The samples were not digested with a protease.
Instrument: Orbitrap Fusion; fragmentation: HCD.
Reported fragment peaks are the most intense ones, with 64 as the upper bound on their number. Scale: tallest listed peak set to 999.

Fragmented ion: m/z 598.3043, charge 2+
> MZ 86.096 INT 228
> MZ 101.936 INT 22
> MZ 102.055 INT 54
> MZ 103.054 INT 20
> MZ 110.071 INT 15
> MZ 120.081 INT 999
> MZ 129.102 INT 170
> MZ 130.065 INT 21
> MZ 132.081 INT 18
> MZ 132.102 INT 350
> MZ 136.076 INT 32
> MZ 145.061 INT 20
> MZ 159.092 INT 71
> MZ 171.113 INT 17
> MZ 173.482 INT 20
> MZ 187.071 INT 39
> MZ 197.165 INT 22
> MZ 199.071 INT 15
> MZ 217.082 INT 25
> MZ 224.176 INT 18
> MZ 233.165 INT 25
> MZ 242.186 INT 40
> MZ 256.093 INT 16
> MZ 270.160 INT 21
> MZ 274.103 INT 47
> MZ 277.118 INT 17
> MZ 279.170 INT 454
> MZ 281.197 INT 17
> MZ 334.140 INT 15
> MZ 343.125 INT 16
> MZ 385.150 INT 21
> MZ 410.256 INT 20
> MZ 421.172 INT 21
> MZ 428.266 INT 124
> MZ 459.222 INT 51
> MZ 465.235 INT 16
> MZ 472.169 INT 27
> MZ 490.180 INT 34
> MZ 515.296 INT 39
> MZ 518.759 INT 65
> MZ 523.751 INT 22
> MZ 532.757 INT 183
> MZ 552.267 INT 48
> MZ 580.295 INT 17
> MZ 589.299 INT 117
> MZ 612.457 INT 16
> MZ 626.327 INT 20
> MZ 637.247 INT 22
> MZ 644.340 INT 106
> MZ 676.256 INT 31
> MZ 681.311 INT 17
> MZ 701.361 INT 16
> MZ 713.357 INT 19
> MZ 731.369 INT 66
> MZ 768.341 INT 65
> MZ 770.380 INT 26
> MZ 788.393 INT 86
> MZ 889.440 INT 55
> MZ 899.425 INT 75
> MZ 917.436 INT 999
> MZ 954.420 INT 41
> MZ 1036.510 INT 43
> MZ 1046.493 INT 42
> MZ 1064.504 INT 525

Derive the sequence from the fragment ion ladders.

Precursor neutral mass is 1194.594 Da (m/z 598.3043, charge state 2+).

y ladder as read from the C-terminus, with water plus a proton (19.018) as the base:
y1 132.102: +113.084 = L/I
y2 279.170: +147.068 = F
y ion 465.235: +186.065 = a gap, perhaps W, or A + D, or E + G
y ion 552.267: +87.032 = S
y ion 681.311: +129.044 = E
y ion 768.341: +87.030 = S
y ion 954.420: +186.079 = W
Mass difference, last y ion to MH+: 241.18 = a gap, perhaps K + L/I

b series from the N-terminal end, starting value H+ (1.007):
b2 242.186: +241.179 = a gap, perhaps K + L/I
b3 428.266: +186.080 = W
b4 515.296: +87.030 = S
b5 644.340: +129.044 = E
b6 731.369: +87.029 = S
b7 788.393: +57.024 = G
b8 917.436: +129.043 = E
b9 1064.504: +147.068 = F
Step from the final b ion to the whole peptide (MH+ - H2O): 113.09 = L/I

These steps get as far as <gap 241.179>WSESGEFL, leaving the gaps open. L is written for L/I.

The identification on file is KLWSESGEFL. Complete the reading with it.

KL accounts for the 241.179 gap (calc. 241.179).
Calculated mass 1194.592 Da; observed 1194.594 Da.

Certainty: confident, 99%
Peaks accounted for: 917.436 (b8) | 120.081 (imm(F)) | 1064.504 (b9) | 279.170 (y2) | 132.102 (y1) | 86.096 (imm(L/I)) | 532.757 (b9(2+)) | 428.266 (b3) | 589.299 (precursor-H2O(2+)) | 644.340 (b5) | 788.393 (b7) | 899.425 (b8-H2O) | 159.092 (imm(W)) | 731.369 (b6) | 768.341 (y7) | 889.440 (a8) | 102.055 (imm(E)) | 459.222 (b8(2+)) | 552.267 (y5) | 274.103 (int(ESG)) | 1036.510 (a9) | 1046.493 (b9-H2O) | 954.420 (y8) | 242.186 (b2) | 515.296 (b4) | 187.071 (int(GE)) | 770.380 (b7-H2O) | 217.082 (int(SE)) | 523.751 (b9-H2O(2+)) | 421.172 (int(SGEF)) | 145.061 (int(SG)) | 626.327 (b5-H2O) | 410.256 (b3-H2O) | 713.357 (b6-H2O) | 224.176 (b2-H2O) | 681.311 (y6) | 277.118 (int(EF)) | 465.235 (y4) | 256.093 (int(ESG-H2O)) | 199.071 (int(SE-H2O)) | 334.140 (int(GEF))